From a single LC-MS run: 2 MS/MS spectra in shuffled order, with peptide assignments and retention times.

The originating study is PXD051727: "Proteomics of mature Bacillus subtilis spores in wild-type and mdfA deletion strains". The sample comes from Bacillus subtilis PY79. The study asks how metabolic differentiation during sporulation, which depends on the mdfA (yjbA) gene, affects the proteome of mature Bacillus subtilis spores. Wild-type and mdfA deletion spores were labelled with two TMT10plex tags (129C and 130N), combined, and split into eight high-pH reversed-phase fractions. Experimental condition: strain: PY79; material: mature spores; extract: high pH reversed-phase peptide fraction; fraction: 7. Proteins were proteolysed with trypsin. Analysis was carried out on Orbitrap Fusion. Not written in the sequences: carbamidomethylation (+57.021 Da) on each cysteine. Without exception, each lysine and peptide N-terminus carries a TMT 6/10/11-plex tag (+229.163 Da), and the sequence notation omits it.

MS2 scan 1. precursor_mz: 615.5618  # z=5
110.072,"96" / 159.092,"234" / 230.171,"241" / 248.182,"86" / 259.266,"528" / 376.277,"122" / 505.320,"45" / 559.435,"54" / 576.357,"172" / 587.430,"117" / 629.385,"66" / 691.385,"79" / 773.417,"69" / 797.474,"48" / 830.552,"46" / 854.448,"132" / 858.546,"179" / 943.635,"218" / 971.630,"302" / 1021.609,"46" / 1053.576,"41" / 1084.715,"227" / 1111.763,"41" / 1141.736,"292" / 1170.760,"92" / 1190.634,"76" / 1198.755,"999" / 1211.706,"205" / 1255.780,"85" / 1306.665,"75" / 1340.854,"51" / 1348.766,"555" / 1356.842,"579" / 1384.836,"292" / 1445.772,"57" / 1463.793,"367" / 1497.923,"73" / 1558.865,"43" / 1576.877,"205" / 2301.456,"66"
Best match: KPSSILGGWIIN[+0.9840]HKYDAEK (prob. 95%)
Labelled peaks: 376.277 is y1 | 505.320 is y2 | 576.357 is y3 | 691.385 is y4 | 854.448 is y5 | 1211.706 is y6 | 1348.766 is y7 | 1463.793 is y8 | 1576.877 is y9 | 587.430 is b1 | 858.546 is b4 | 971.630 is b5 | 1084.715 is b6 | 1141.736 is b7 | 1198.755 is b8 | 1384.836 is b9 | 1497.923 is b10 | 1445.772 is y8-H2O | 1558.865 is y9-H2O | 559.435 is a1 | 830.552 is a4 | 943.635 is a5 | 1170.760 is a8 | 1356.842 is a9 | 773.417 is internal N[+0.9840]HKY | 110.072 is immonium H | 159.092 is immonium W | 230.171 is tag ion
Retention time: 72.9 min

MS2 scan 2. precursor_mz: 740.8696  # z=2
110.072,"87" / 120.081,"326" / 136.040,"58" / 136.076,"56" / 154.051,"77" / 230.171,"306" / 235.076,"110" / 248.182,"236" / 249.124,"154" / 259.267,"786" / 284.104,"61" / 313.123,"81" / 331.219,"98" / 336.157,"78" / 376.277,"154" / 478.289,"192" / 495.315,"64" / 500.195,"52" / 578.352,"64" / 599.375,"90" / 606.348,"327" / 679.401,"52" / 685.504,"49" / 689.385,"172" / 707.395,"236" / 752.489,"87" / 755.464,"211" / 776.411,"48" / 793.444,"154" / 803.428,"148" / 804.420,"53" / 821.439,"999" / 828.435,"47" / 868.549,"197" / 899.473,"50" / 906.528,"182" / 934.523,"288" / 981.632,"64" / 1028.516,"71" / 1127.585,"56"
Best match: TFQTNIFSM[+15.9949]F (prob. 99%)
Labelled peaks: 313.123 is y2 | 331.219 is b1 | 478.289 is b2 | 606.348 is b3 | 707.395 is b4 | 821.439 is b5 | 934.523 is b6 | 249.124 is y2-CH4SO | 336.157 is y3-CH4SO | 689.385 is b4-H2O | 803.428 is b5-H2O | 804.420 is b5-NH3 | 578.352 is a3 | 679.401 is a4 | 793.444 is a5 | 906.528 is a6 | 235.076 is internal SM[+15.9949] | 120.081 is immonium F | 230.171 is tag ion
Retention time: 95.7 min